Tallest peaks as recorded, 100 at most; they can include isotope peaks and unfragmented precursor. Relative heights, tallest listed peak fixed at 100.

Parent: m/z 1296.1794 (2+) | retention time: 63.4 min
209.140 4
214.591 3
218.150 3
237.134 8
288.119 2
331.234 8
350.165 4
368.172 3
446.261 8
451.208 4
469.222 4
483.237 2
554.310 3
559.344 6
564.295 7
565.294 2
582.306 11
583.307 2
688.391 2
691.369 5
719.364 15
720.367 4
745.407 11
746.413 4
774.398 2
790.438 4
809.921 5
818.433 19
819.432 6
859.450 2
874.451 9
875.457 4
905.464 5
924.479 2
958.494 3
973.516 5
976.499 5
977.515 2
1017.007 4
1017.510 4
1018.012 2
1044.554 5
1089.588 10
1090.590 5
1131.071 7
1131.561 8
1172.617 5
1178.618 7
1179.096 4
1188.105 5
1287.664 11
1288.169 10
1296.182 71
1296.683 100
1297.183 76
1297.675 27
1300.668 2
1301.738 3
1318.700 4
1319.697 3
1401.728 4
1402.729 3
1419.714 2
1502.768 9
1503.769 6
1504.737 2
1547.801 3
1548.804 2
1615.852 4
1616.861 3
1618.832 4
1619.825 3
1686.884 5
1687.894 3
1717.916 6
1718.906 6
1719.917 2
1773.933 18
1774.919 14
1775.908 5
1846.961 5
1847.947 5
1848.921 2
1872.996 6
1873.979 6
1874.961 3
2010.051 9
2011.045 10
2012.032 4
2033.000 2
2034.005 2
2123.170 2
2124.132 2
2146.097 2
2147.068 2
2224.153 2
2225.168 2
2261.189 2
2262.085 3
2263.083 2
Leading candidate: HVMTLHVSALTQTQAVEGEIDLAK [high, 99%]
Modifications: none
Chemical formula: C112H187N31O37S
Theoretical neutral mass: 2590.3425 Da
Error: +0.7 ppm
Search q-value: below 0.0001
Source protein: DNA replication licensing factor MCM5 (Mcm5, P49718)
Residues: 535-558
Residues whose order the peaks leave open: H1-V2, A23-K24
Labelled peaks: a2 (209.140), y2 (218.150), b2 (237.134), y3 (331.234), b3-H2O (350.165), b3 (368.172), y4 (446.261), b4-H2O (451.208), b4 (469.222), int. MTLH (483.237), a5 (554.310), y5 (559.344), b5-H2O (564.295), b5-H2O 13C (565.294), b5 (582.306), b5 13C (583.307), y6 (688.391), a6 (691.369), b6 (719.364), b6 13C (720.367), y7 (745.407), y7 13C (746.413), b14++ (774.398), a7 (790.438), b15++ (809.921), b7 (818.433), b7 13C (819.432), b16++ (859.450), y8 (874.451), y8 13C (875.457), b8 (905.464), b9-H2O (958.494), y9 (973.516), b9 (976.499), b19++ (1017.007), b19++ 13C (1017.510), b19++ 13C2 (1018.012), y10 (1044.554), b10 (1089.588), b10 13C (1090.590), b21++ (1131.071), y11 (1172.617), b22-NH3++ (1179.096), precursor-NH3++ (1287.664), precursor-NH3++ 13C (1288.169), precursor++ (1296.182), precursor++ 13C (1296.683), precursor++ 13C2 (1297.183), precursor++ 13C3 (1297.675), b12-H2O (1300.668), b12 (1318.700), b12 13C (1319.697), y13 (1401.728), y13 13C (1402.729), y14 (1502.768), y14 13C (1503.769), b14 (1547.801), b14 13C (1548.804), y15 (1615.852), y15 13C (1616.861), b15 (1618.832), b15 13C (1619.825), y16 (1686.884), y16 13C (1687.894), b16 (1717.916), b16 13C (1718.906), b16 13C2 (1719.917), y17 (1773.933), b17 (1846.961), y18 (1872.996), y19 (2010.051), y19 13C (2011.045), y19 13C2 (2012.032), b19 (2033.000), b19 13C (2034.005), b20 (2146.097)

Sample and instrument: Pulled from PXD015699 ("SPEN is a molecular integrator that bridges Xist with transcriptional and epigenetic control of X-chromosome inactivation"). The specimen is from Mus musculus. Sample details: material: nuclear extract; extract: GFP-trap immunoprecipitate. The digest was prepared with trypsin. Fragmentation was carried out by HCD, with Q Exactive HF-X as the instrument.